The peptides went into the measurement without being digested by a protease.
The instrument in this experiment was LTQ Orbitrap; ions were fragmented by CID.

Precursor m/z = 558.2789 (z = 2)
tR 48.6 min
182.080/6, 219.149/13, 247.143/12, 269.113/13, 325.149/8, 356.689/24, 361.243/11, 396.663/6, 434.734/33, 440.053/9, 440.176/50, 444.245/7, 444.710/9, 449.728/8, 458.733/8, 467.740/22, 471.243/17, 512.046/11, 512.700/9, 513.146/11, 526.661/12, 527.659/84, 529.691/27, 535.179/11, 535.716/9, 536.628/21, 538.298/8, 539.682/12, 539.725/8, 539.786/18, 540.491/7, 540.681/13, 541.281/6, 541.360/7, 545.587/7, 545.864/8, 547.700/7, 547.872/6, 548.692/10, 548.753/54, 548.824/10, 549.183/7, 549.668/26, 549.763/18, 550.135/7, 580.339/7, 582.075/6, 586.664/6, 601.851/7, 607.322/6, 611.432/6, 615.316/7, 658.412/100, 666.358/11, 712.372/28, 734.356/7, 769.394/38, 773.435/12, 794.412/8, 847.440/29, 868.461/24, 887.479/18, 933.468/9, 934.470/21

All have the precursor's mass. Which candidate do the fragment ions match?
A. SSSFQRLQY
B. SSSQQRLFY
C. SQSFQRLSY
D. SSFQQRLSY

Candidate D, SSFQQRLSY. A count of matched b and y ions gives 4 for A, 4 for B, 8 for C and 10 for D.

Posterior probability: 0.99
Peak assignments:
m/z 182.080: y1 +Y
m/z 269.113: y2 +S
m/z 538.298: y4 +RL
m/z 666.358: y5 +Q
m/z 794.412: y6 +Q
m/z 471.243: y7 2+ +F
m/z 734.356: b6
m/z 847.440: b7 +L
m/z 934.470: b8 +S
m/z 467.740: b8 2+
m/z 458.733: b8-H2O 2+
m/z 549.763: precursor-NH3 2+